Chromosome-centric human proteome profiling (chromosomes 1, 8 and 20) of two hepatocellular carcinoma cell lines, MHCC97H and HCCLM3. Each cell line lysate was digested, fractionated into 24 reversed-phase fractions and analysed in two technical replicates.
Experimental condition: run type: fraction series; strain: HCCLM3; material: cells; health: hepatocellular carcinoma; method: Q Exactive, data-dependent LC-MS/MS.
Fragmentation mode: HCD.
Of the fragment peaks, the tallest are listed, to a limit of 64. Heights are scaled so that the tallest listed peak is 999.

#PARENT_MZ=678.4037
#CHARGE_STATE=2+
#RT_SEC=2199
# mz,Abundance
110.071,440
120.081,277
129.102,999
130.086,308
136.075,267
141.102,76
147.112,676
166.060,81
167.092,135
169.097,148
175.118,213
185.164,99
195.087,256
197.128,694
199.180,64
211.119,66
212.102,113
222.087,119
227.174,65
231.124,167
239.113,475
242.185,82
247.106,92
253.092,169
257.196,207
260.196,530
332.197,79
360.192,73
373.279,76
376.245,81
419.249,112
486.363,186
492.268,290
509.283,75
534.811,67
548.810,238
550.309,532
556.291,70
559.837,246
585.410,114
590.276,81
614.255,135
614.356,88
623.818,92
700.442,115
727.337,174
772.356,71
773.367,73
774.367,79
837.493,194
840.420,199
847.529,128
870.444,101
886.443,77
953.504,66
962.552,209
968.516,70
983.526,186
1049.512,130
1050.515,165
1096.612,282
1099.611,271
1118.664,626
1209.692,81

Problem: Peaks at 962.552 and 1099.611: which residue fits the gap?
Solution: The spacing comes out at 137.059. That corresponds to histidine (H), residue mass 137.059.

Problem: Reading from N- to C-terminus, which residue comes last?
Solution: Lysine, K.

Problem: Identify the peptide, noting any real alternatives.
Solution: {"KKHDFVDLIIK": "99%"}

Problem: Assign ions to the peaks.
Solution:
110.071,immonium H
120.081,immonium F
129.102,y1-H2O
130.086,y1-NH3
147.112,y1
199.180,internal-LI-CO
227.174,internal-LI
242.185,y2-H2O
253.092,internal-HD
257.196,b2
260.196,y2
373.279,y3
376.245,b3-H2O
486.363,y4
492.268,b8²⁺
509.283,b4
548.810,b9²⁺
550.309,y9²⁺
614.356,y10²⁺
847.529,y7
870.444,b7
962.552,y8
983.526,b8
1096.612,b9
1099.611,y9
1209.692,b10

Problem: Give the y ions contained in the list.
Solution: y1, y2, y3, y4, y7, y8, y9 and y10.

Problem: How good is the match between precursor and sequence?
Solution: Calculated m/z: 678.4059; error: -3.3 ppm.